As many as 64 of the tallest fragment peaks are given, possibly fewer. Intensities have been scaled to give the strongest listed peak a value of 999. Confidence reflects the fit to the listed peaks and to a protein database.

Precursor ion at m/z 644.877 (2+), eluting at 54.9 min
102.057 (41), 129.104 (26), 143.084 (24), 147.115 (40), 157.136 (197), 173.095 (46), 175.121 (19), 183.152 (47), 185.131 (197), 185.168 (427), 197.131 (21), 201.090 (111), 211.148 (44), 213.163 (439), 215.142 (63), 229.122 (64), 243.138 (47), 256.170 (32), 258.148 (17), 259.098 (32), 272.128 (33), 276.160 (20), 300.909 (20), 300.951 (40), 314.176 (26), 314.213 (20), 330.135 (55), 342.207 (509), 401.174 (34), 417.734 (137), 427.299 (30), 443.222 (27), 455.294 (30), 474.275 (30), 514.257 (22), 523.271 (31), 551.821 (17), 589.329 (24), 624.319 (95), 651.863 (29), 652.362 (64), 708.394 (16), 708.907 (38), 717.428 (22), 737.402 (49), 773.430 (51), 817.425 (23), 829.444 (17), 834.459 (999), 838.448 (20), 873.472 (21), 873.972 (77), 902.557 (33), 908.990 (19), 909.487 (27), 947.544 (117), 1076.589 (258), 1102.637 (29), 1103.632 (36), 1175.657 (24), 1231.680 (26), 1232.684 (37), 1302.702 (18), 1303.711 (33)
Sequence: IVELPITSNFR (99%)
Mods: none
Chemical formula: C59H97N15O17
Calculated monoisotopic mass: 1287.7187 Da
Backbone bonds with an ion: 8 of 10
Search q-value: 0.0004
Observed mass: 1287.739 Da
Assigned peaks:
102.057 41 imm. E
129.104 26 none
143.084 24 none
147.115 40 none
157.136 197 none
173.095 46 none
175.121 19 y1
183.152 47 internal LP-CO
185.131 197 none
185.168 427 a2
197.131 21 internal IT-H2O
201.090 111 none
211.148 44 internal LP
213.163 439 b2
215.142 63 internal IT
229.122 64 internal VE
243.138 47 internal EL
256.170 32 none
258.148 17 none
259.098 32 none
272.128 33 none
276.160 20 none
300.909 20 none
300.951 40 none
314.176 26 none
314.213 20 a3
330.135 55 none
342.207 509 b3
401.174 34 none
417.734 137 y7++
427.299 30 a4
443.222 27 none
455.294 30 b4
474.275 30 y8++
514.257 22 none
523.271 31 y4
551.821 17 none
589.329 24 none
624.319 95 y5
651.863 29 none
652.362 64 none
708.394 16 none
708.907 38 none
717.428 22 none
737.402 49 y6
773.430 51 none
817.425 23 y7-NH3
829.444 17 none
834.459 999 y7
838.448 20 none
873.472 21 none
873.972 77 none
902.557 33 none
908.990 19 none
909.487 27 none
947.544 117 y8
1076.589 258 y9
1102.637 29 none
1103.632 36 none
1175.657 24 y10
1231.680 26 none
1232.684 37 none
1302.702 18 none
1303.711 33 none

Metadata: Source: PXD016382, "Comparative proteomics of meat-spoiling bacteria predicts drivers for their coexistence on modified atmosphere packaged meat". Recorded for this sample: material: bacterial cells; medium: meat simulation medium; time: exponential growth phase. For digestion, trypsin was used. Fragmentation by HCD; spectra measured on Q Exactive HF-X.